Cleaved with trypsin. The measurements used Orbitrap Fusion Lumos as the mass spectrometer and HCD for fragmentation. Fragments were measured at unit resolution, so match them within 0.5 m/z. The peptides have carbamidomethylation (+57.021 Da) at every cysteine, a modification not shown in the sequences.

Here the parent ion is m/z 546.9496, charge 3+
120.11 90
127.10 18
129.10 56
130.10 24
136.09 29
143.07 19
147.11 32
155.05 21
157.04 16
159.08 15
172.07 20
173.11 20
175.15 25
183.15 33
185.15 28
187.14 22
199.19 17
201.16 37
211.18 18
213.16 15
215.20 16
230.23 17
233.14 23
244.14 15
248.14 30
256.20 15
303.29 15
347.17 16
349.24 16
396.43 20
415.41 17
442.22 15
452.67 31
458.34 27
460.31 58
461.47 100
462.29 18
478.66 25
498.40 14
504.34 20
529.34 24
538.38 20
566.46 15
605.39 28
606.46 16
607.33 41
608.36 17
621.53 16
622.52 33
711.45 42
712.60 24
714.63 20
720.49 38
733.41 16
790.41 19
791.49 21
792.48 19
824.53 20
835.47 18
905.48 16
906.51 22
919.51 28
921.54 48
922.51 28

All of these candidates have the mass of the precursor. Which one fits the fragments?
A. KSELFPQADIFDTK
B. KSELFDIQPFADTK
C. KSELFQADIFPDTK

Option C. In terms of matched b and y ions, the counts are 8 for A, 11 for B and 15 for C.

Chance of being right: 99%
Ion assignments: 147.11 y1+, 248.14 y2+, 460.31 y4+, 607.33 y5+, 720.49 y6+, 835.47 y7+, 906.51 y8+, 458.34 b4+, 605.39 b5+, 303.29 b5++, 733.41 b6+, 919.51 b8+, 129.10 y1-H2O+, 199.19 b2-NH3+, 120.11 immonium F, 608.36 y5+ isotope